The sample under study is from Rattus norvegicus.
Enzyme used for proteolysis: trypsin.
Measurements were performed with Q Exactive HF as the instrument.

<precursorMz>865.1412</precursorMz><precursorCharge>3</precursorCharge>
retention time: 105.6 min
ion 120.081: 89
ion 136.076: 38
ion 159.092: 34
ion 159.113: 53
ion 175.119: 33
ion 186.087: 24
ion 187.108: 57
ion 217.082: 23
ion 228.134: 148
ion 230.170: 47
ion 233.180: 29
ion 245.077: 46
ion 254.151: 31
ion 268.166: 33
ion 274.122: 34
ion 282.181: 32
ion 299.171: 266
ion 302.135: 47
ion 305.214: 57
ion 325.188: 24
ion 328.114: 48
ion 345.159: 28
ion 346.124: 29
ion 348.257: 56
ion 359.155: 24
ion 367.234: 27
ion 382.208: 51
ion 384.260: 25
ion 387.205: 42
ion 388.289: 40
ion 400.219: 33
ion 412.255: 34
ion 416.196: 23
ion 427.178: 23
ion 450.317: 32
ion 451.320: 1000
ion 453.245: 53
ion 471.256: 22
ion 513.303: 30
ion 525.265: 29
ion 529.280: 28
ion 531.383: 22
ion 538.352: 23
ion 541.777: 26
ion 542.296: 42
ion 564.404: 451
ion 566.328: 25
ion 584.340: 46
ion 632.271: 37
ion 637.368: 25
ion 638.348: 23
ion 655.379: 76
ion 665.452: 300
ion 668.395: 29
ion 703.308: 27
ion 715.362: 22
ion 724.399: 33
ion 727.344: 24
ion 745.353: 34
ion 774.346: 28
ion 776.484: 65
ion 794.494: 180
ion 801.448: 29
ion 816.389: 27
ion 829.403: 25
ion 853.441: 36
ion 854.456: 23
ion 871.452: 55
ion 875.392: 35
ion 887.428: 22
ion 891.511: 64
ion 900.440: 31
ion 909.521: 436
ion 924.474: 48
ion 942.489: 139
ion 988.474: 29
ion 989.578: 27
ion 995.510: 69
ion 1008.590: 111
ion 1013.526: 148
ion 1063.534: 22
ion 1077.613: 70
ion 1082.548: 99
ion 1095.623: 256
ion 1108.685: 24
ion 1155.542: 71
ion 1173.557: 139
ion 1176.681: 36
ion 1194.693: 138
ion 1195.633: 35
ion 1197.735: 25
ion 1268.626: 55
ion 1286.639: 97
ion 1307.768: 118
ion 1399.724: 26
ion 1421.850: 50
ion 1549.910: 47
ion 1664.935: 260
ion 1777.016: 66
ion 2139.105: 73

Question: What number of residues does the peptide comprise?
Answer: Number of residues: 22.

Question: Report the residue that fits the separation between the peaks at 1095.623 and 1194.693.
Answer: A residue mass of 99.068, that of valine (V), matches the observed gap of 99.070.

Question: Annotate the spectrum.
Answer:
ion	m/z
y1 +K[TMTpro]	451.32
y2 +I	564.40
y3 +T	665.45
y4 +E	794.49
y5 +D	909.52
y6 +V	1008.59
y7 +S	1095.62
y8 +V	1194.69
y9 +I	1307.77
b2 +IN	228.13
b3 +A	299.17
b4 +L	412.26
b5 +T	513.30
b6 +A	584.34
b7 +A	655.38
b9 +SE	871.45
b10 +A	942.49
b11 +A	1013.53
b12 +C[Carbamidomethyl]	1173.56
b13 +L	1286.64
b14 +I	1399.72
y4-H2O	776.48
y5-H2O	891.51
y7-H2O	1077.61
y8-H2O	1176.68
b6-H2O	566.33
b7-H2O	637.37
b7-NH3	638.35
b8-H2O	724.40
b9-H2O	853.44
b10-H2O	924.47
b11-H2O	995.51
b12-H2O	1155.54
b13-H2O	1268.63
a4	384.26
int(VS-CO)	159.11
int(NA)	186.09
int(VS)	187.11
int(SE)	217.08
int(DE)	245.08
int(C[Carbamidomethyl]L)	274.12
int(SVD)	302.14
int(DET-H2O)	328.11
int(AC[Carbamidomethyl]L)	345.16
int(DET)	346.12
int(AASE)	359.16
int(C[Carbamidomethyl]LI)	387.21
int(NALT)	400.22
int(AAC[Carbamidomethyl]L)	416.20
whole tag	305.21

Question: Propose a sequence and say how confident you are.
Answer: INALTAASEAAC[Carbamidomethyl]LIVSVDETIK[TMTpro]
Chance of being right: 0.99
Other candidates: -

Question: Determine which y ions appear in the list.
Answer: y1, y2, y3, y4, y5, y6, y7, y8 and y9.